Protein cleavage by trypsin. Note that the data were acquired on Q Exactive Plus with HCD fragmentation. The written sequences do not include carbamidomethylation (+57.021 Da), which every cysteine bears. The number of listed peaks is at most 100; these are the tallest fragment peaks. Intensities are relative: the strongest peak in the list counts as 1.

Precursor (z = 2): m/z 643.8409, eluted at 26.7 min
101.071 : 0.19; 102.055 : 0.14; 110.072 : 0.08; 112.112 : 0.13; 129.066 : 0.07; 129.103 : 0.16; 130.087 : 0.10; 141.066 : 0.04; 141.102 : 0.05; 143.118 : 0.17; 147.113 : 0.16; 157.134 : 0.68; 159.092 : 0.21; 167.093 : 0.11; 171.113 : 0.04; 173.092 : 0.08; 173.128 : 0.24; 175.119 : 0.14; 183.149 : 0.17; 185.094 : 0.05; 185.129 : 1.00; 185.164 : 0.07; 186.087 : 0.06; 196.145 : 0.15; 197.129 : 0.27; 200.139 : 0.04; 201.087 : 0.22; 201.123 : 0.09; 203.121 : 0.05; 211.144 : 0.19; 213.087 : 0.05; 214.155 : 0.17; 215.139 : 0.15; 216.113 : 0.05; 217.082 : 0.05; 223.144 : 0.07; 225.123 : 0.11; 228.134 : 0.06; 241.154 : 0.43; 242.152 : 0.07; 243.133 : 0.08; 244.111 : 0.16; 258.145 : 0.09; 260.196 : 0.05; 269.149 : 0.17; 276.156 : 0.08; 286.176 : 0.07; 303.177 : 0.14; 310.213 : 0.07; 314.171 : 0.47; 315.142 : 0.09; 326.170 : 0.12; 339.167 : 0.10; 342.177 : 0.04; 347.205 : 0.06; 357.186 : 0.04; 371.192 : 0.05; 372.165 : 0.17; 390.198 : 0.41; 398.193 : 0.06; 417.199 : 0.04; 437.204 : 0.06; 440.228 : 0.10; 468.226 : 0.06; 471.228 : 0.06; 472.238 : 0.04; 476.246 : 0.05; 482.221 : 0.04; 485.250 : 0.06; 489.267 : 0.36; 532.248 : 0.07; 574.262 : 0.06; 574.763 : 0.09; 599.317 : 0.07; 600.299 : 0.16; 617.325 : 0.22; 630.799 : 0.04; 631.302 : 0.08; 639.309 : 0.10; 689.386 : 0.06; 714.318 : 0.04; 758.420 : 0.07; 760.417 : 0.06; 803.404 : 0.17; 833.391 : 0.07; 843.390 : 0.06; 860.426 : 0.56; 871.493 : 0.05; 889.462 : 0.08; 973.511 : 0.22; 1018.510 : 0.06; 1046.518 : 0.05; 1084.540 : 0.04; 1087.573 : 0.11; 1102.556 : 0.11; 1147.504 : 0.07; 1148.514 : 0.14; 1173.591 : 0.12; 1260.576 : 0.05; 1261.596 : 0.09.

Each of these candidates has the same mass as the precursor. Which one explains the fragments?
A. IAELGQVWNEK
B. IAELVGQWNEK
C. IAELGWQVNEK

Candidate C, IAELGWQVNEK.

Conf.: 0.99
Assigned peaks: y1 (147.113), y2 (276.156), y3 (390.198), y4 (489.267), y5 (617.325), y6 (803.404), y7 (860.426), y8 (973.511), y9 (1102.556), y10 (1173.591), b2 (185.129), b3 (314.171), y1-H2O (129.103), y1-NH3 (130.087), y2-H2O (258.145), y4-NH3 (472.238), y5-H2O (599.317), y5-NH3 (600.299), y9-H2O (1084.540), a2 (157.134), a3 (286.176), LG-CO internal (143.118), LG internal (171.113), AE-CO internal (173.092), QV-CO internal (200.139), AE internal (201.087), EL-CO internal (215.139), EL-H2O internal (225.123), QV internal (228.134), EL internal (243.133), WQ internal (315.142), QVN internal (342.177), AELG internal (371.192), GWQ internal (372.165), LGWQ internal (485.250), Q immonium (101.071), E immonium (102.055), W immonium (159.092)